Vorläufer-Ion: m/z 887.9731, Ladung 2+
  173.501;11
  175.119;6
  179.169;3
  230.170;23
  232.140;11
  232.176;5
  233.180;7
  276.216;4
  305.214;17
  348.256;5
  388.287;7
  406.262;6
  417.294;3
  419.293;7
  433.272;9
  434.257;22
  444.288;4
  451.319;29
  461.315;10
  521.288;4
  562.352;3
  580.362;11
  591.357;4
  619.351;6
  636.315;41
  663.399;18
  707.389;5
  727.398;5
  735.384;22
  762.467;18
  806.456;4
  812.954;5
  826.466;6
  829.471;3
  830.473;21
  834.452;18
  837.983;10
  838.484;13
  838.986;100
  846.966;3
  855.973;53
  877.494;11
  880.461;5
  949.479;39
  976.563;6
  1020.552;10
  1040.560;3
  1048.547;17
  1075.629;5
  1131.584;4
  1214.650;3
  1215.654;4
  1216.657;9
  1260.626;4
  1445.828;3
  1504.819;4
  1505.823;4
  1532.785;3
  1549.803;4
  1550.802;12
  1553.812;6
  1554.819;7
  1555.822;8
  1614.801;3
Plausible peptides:
1. (tmtpro)-ESDVVDVM(ox)EK(tmtpro) (99%)
PTMs: a TMTpro tag on the N-terminus, oxidation on M8 and a TMTpro tag on K10
Calculated monoisotopic mass: 1773.9316 Da
Error: +0.0 ppm
Intensity explained: 52%
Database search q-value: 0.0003
Species: Rattus norvegicus
Residues the ladder does not order: none
Marked peaks:
  173.501;11 <?>
  175.119;6 <?>
  179.169;3 <?>
  230.170;23 <?>
  232.140;11 <?>
  232.176;5 <?>
  233.180;7 <?>
  276.216;4 <?>
  305.214;17 <cleaved tag>
  348.256;5 <?>
  388.287;7 <?>
  406.262;6 <a1>
  417.294;3 <?>
  419.293;7 <?>
  433.272;9 <?>
  434.257;22 <b1>
  444.288;4 <?>
  451.319;29 <y1>
  461.315;10 <?>
  521.288;4 <b2>
  562.352;3 <y2-H2O>
  580.362;11 <y2>
  591.357;4 <?>
  619.351;6 <?>
  636.315;41 <b3>
  663.399;18 <y3-CH4SO>
  707.389;5 <a4>
  727.398;5 <y3>
  735.384;22 <b4>
  762.467;18 <y4-CH4SO>
  806.456;4 <a5>
  812.954;5 <?>
  826.466;6 <y4>
  829.471;3 <?>
  830.473;21 <?>
  834.452;18 <b5>
  837.983;10 <?>
  838.484;13 <?>
  838.986;100 <?>
  846.966;3 <?>
  855.973;53 <p-CH4SO++>
  877.494;11 <y5-CH4SO>
  880.461;5 <?>
  949.479;39 <b6>
  976.563;6 <y6-CH4SO>
  1020.552;10 <a7>
  1040.560;3 <y6>
  1048.547;17 <b7>
  1075.629;5 <y7-CH4SO>
  1131.584;4 <b8-CH4SO>
  1214.650;3 <?>
  1215.654;4 <?>
  1216.657;9 <?>
  1260.626;4 <b9-CH4SO>
  1445.828;3 <?>
  1504.819;4 <?>
  1505.823;4 <?>
  1532.785;3 <?>
  1549.803;4 <?>
  1550.802;12 <?>
  1553.812;6 <?>
  1554.819;7 <?>
  1555.822;8 <?>
  1614.801;3 <?>

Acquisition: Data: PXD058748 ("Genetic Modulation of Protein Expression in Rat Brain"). Species sampled: Rattus norvegicus. Experimental condition: material: whole brain. Digestion protease: trypsin. MS instrument: Orbitrap Fusion | fragmentation: HCD.